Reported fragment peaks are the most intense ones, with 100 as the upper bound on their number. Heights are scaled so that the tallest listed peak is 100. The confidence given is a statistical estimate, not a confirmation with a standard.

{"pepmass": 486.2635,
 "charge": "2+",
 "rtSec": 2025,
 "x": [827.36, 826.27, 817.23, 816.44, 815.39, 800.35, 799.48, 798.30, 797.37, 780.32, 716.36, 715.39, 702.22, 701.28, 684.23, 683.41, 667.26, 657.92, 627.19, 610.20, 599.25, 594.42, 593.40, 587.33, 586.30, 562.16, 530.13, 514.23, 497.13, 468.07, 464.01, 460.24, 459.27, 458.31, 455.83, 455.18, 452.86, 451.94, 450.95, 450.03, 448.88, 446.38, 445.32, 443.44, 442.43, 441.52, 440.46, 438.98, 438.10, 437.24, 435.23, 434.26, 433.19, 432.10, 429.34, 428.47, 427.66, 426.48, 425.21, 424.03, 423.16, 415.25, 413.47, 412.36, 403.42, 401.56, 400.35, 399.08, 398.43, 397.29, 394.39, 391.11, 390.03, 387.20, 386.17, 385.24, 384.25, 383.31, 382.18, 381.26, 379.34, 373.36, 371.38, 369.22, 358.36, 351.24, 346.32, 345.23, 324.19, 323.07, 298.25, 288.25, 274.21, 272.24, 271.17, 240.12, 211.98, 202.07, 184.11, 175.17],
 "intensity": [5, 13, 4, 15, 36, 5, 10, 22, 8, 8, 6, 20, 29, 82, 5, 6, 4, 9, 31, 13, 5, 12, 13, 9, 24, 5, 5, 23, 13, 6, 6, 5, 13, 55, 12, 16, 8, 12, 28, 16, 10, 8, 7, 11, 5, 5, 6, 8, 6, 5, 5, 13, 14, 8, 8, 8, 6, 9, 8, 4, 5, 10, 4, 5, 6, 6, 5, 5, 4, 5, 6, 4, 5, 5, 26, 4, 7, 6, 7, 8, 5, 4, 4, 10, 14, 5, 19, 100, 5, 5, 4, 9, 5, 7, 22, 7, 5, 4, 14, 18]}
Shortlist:
1) (cam)-VNDQIGLR (0.85)
Formula: C40H70N14O14
Calculated mass: 970.5196 Da
Mass error: -7.3 ppm
Bond coverage: 7 of 7
Order not fixed by the main ion series: none
Annotation:
* 175.17 = y1 +R
* 288.25 = y2 +L
* 345.23 = y3 +G
* 458.31 = y4 +I
* 586.30 = y5 +Q
* 701.28 = y6 +D
* 815.39 = y7 +N
* 271.17 = b2 +(cam)-VN
* 386.17 = b3 +D
* 514.23 = b4 +Q
* 627.19 = b5 +I
* 683.41 = y6-H2O
* 369.22 = b3-NH3
* 667.26 = b6-NH3
* 387.20 = b3 isotope
* 459.27 = y4 isotope
* 587.33 = y5 isotope
* 702.22 = y6 isotope
* 816.44 = y7 isotope

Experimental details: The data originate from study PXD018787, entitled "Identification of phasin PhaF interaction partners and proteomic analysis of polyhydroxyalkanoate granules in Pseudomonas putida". Taxonomy: Pseudomonas putida KT2440. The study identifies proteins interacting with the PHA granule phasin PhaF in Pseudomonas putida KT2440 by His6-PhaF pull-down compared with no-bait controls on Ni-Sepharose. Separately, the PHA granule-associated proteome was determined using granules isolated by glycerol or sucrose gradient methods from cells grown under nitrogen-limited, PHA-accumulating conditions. Sample conditions: strain: KT2440; material: PHA granules; medium: M63 nitrogen-limited minimal medium with 15 mM sodium octanoate; time: 24 hours; extract: glycerol gradient granule isolation. The proteins were cleaved with trypsin. Fragmentation was carried out by CID, with LTQ Orbitrap Velos as the instrument. Fragment tolerance: 0.5 m/z.